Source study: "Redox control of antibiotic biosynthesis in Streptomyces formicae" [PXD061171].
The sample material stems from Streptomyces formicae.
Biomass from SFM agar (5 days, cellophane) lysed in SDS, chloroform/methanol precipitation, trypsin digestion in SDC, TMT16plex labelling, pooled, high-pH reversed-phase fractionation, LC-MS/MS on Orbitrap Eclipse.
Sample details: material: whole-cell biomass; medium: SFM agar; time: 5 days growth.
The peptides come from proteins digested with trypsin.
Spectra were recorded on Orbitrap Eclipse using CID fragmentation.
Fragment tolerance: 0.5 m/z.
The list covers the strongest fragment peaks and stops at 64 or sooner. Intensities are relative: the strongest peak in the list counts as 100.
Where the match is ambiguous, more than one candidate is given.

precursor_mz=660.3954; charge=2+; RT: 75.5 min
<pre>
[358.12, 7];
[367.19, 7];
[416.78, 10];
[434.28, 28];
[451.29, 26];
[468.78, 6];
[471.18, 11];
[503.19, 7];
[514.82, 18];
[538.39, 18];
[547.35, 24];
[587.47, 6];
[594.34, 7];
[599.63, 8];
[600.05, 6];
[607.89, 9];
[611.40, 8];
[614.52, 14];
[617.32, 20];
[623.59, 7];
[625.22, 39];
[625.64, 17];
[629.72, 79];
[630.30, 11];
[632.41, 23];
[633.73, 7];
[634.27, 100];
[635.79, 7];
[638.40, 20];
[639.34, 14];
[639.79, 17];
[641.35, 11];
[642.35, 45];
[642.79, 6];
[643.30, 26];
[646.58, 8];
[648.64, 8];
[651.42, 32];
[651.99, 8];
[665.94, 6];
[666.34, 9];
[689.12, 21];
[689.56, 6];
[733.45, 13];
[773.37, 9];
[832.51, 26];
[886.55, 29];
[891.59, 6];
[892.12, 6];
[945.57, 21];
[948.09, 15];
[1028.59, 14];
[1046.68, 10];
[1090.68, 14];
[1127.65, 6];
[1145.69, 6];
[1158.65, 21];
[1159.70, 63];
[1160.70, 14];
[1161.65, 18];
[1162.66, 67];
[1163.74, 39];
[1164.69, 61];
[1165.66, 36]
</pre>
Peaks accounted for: 634.27: a3, 651.42: prec-H2O²⁺, 886.55: y8, 434.28: b1, 832.51: b5, 547.35: b2, 945.57: b6, 1028.59: b7-H2O, 733.45: b4, 1046.68: b7, 773.37: y7, 587.47: y5, 1127.65: b8-H2O, 1145.69: b8
Best candidate: (+304.21)-EIDAVLTVR
Certainty: confident
Mods: a TMTpro tag on the N-terminus | Precursor mass error: -1.4 ppm | Bonds covered: 7 of 8 | Source protein: Uncharacterized protein (KY5_2807, A0A291Q8L1) | Position in protein: 252-260 | Residues the ladder does not order: D3-A4